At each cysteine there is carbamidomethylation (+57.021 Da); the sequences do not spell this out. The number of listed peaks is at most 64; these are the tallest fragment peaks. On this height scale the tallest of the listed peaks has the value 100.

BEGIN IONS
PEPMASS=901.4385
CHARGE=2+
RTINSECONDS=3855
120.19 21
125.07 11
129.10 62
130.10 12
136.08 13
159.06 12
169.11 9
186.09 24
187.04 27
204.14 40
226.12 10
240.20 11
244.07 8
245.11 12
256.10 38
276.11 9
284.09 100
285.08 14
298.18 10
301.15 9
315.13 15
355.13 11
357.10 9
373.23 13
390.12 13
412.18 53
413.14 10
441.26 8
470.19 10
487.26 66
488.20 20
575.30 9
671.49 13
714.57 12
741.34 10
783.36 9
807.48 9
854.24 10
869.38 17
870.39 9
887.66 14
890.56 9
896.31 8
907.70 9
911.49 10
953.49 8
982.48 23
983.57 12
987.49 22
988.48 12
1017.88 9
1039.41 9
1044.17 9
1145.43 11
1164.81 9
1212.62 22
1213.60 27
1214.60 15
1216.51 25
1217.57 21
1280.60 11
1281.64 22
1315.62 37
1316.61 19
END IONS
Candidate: KAFCSFQIYAVPWQG
Confidence: 0.99
PTMs: only the fixed ones
Monoisotopic mass: 1800.8658 Da
Cleavages seen: 8 of 14
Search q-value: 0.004
Source protein: Cystatin-C (CST3, P01034)
Protein positions: 120-134
Taxon: Homo sapiens
Residues the ladder does not order: K1-F6, Q14-G15
Assignments:
* 120.19 = imm F
* 136.08 = imm Y
* 159.06 = imm W
* 186.09 = y2-18
* 187.04 = y2-17
* 204.14 = y2
* 390.12 = y3
* 470.19 = y4-17
* 487.26 = y4
* 488.20 = y4 iso1
* 741.34 = b6
* 869.38 = b7
* 870.39 = b7 iso1
* 982.48 = b8
* 983.57 = b8 iso1
* 1145.43 = b9
* 1216.51 = b10
* 1217.57 = b10 iso1
* 1315.62 = b11
* 1316.61 = b11 iso1

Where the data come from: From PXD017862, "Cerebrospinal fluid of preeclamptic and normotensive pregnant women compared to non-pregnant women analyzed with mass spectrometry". The sample analysed here came from Homo sapiens. Sample conditions: material: cerebrospinal fluid; clinical group: non-pregnant. Proteins were cut into peptides with trypsin. These are HCD spectra acquired on Orbitrap Fusion Lumos. The fragment scans are low resolution (about ±0.5 m/z).